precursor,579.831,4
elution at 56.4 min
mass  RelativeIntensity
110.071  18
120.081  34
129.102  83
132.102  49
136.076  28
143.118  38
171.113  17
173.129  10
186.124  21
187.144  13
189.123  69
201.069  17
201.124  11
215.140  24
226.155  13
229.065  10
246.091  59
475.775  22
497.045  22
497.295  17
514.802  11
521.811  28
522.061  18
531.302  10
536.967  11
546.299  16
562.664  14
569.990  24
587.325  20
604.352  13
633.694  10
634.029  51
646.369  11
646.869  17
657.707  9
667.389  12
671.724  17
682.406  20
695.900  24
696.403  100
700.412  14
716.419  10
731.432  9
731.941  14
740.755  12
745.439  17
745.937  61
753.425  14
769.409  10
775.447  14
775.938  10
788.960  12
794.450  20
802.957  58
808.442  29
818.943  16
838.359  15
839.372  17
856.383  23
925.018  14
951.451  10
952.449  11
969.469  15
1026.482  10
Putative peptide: PKEIGELTQLKELHIQGNRL
Match confidence: very likely
Chemical formula: C102H174N30O31
Calculated monoisotopic mass: 2315.2961 Da
Cleavages seen: 8 of 19
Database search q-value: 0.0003
Measured neutral mass: 2315.295 Da
Residues whose order the peaks leave open: P1-K2, E3-I4, G5-L7, T8-L10, K11-E12, L13-H14, Q16-R19
Ions assigned: 132.102 (y1); 475.775 (y8^2); 587.325 (y5); 110.071 (H immonium); 775.447 (y13^2); 925.018 (y16^2); 700.412 (y6); 226.155 (b2); 604.352 (y10^2); 531.302 (y9-18^2)

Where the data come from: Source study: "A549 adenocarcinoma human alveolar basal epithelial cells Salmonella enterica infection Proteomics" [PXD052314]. The study's record names Escherichia coli and Homo sapiens. Experimental condition: strain: A549; material: cells. Digestion enzyme: none used. The measurements used Orbitrap Exploris 480 as the mass spectrometer and HCD for fragmentation.